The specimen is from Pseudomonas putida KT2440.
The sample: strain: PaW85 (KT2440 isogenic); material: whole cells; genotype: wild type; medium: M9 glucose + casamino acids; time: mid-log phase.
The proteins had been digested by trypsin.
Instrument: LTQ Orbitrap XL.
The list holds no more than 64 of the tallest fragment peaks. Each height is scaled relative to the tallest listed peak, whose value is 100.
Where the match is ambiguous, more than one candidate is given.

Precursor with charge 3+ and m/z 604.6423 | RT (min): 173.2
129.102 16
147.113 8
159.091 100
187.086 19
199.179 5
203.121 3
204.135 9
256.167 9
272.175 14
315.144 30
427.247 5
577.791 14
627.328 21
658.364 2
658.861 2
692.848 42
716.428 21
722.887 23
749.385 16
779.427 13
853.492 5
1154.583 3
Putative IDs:
1. GAWLMVDDAHGLGTLGAK 90%
PTMs: none | Elemental formula: C80H126N22O24S | Share of listed intensity explained: 74% | Cleavages seen: 7 of 17 | From protein: 8-amino-7-oxononanoate synthase (bioF, Q88QX1) | Protein positions: 195-212
Fragment ions: {"159.09": "imm. W", "692.85": "y14++", "315.14": "b3", "627.33": "y13++", "716.43": "y8", "749.39": "y15++", "129.10": "y1-H2O", "577.79": "y12++", "147.11": "y1", "853.49": "y9", "427.25": "y9++", "1154.58": "y12"}